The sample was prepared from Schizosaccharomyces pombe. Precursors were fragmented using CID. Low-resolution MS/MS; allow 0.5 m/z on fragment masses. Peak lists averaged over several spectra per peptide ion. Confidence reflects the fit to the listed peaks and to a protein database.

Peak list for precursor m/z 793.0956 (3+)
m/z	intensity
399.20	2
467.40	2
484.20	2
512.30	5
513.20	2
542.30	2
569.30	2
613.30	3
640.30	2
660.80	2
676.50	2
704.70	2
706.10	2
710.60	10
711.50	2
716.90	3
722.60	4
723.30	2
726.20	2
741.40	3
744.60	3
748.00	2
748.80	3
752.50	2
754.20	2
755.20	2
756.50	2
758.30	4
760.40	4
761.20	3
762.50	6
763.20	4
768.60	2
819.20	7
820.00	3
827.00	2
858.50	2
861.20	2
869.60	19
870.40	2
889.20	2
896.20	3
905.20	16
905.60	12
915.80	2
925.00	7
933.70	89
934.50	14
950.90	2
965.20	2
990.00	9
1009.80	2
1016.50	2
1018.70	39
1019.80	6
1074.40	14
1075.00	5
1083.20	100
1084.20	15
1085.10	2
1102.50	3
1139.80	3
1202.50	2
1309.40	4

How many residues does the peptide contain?
The peptide has 23 residues.

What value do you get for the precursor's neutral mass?
First m/z − 1.00728, then × 3: 2376.265 Da.

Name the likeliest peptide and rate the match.
VIEGLGATIDVILSNGVLHEGDR
Assignment confidence: almost certain

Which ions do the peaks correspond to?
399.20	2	b4
467.40	2	?
484.20	2	?
512.30	5	b5
513.20	2	b5 M+1
542.30	2	?
569.30	2	b6
613.30	3	y5
640.30	2	?
660.80	2	?
676.50	2	?
704.70	2	y13++
706.10	2	?
710.60	10	?
711.50	2	?
716.90	3	?
722.60	4	?
723.30	2	?
726.20	2	?
741.40	3	b8
744.60	3	?
748.00	2	?
748.80	3	?
752.50	2	?
754.20	2	?
755.20	2	?
756.50	2	?
758.30	4	?
760.40	4	?
761.20	3	?
762.50	6	y14++
763.20	4	?
768.60	2	?
819.20	7	?
820.00	3	?
827.00	2	?
858.50	2	?
861.20	2	?
869.60	19	y16++
870.40	2	?
889.20	2	?
896.20	3	?
905.20	16	y17++
905.60	12	?
915.80	2	?
925.00	7	?
933.70	89	y18++
934.50	14	?
950.90	2	?
965.20	2	?
990.00	9	y19++
1009.80	2	?
1016.50	2	?
1018.70	39	y20++
1019.80	6	?
1074.40	14	y21-NH3++ or y21-H2O++
1075.00	5	?
1083.20	100	y21++ or y10
1084.20	15	?
1085.10	2	?
1102.50	3	?
1139.80	3	?
1202.50	2	?
1309.40	4	?